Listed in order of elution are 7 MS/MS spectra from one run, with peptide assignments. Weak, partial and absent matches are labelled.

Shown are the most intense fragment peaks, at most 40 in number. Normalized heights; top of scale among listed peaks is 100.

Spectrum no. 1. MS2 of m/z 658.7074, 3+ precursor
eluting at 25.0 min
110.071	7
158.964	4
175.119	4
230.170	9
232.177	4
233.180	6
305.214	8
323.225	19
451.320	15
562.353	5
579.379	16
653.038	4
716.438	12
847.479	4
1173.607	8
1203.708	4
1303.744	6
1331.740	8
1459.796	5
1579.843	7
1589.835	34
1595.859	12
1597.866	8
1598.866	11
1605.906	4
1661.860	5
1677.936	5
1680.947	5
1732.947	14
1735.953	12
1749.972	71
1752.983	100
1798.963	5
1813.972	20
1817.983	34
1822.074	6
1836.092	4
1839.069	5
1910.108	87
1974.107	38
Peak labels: y1 (451.32), y2 (579.38), y3 (716.44), y4 (847.48), y2-NH3 (562.35), y7-CH4SO (1173.61), b6-CH4SO (1331.74), b7-CH4SO (1459.80), p-NH3+++ (653.04), p (1974.11), immonium H (110.07), tag ion (305.21)
ID: (+304.21)-K(+304.21)ENM(+15.99)MHQK(+304.21) [0.85]; none of these [0.15]
Matched intensity: 21%
Backbone bonds with an ion: 4 of 7
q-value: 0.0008

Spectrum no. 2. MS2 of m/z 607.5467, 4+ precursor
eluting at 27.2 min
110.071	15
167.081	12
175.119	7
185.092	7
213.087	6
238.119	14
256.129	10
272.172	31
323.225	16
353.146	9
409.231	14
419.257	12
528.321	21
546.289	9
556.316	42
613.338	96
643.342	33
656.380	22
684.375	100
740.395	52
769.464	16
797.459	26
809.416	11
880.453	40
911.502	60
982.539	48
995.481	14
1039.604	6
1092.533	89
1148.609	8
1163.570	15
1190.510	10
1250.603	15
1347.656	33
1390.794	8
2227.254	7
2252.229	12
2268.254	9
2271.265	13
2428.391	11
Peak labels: none
ID: no peptide assigned

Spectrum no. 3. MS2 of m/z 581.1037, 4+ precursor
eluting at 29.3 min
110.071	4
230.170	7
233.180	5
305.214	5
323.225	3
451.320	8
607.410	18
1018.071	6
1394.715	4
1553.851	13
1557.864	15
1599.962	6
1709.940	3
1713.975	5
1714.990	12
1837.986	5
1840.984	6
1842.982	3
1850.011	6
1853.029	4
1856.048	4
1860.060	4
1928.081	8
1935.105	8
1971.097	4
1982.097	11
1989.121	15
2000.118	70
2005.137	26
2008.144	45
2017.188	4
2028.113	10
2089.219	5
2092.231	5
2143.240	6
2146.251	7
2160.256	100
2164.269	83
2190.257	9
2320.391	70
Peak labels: none
ID: unassigned

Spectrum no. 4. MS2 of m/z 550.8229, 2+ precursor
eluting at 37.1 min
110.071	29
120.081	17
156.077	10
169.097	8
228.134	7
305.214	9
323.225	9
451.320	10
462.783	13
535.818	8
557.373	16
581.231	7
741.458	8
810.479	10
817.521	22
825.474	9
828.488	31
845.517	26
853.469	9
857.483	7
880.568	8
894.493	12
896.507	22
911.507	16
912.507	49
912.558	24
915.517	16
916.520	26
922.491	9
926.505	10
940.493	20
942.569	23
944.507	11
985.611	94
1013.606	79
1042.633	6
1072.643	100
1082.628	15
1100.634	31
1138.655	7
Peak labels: none
ID: unknown

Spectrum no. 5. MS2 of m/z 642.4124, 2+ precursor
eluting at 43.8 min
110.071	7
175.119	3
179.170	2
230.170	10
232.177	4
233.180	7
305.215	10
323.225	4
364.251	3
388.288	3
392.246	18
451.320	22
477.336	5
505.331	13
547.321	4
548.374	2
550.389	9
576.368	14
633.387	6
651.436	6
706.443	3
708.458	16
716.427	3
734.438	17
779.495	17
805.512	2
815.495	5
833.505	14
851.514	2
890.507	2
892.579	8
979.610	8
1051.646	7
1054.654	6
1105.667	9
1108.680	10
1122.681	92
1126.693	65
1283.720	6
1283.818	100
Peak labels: y1 (451.32), y4 (708.46), y5 (779.50), y6 (892.58), b1 (392.25), b2 (505.33), b3 (576.37), b6 (833.51), b6-H2O (815.50), a1 (364.25), a2 (477.34), a3 (548.37), a6 (805.51), p (1283.82), tag ion (305.22)
ID: (+304.21)-SLAVASK(+304.21) [0.45]; none of these [0.55]

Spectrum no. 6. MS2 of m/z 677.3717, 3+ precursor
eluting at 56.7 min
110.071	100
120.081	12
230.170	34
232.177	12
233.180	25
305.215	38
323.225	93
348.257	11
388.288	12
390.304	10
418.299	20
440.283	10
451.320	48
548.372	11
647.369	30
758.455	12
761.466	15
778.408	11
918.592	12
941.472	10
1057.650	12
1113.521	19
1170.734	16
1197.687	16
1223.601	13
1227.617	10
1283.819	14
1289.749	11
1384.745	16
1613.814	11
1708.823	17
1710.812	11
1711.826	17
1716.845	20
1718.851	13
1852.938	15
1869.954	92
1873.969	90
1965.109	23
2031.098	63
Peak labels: none
ID: no confident match

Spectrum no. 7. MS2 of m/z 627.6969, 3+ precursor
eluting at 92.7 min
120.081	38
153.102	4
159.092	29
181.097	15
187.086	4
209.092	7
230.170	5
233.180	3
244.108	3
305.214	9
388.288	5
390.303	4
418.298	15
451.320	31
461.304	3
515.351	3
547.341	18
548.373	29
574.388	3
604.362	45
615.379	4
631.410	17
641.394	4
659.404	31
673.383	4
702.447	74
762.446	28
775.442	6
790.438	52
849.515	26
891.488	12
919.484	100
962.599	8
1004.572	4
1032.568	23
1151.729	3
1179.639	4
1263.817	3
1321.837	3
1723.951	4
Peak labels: none
ID: none found

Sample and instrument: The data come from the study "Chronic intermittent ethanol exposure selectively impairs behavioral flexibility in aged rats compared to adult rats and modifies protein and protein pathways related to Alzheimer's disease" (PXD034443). The origin of the sample is Rattus norvegicus. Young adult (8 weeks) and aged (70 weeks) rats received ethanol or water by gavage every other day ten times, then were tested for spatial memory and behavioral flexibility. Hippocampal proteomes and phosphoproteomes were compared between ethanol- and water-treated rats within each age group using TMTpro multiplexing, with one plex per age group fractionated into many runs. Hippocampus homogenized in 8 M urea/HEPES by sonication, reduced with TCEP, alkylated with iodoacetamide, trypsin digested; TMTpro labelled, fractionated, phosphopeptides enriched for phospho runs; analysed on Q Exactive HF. Experimental condition: material: hippocampus; time: aged (70 weeks old at start); tmt mix: ethanol gavage and water gavage rats; fraction: 12. Digestion of the proteins employed trypsin. Analysis was carried out on Q Exactive HF.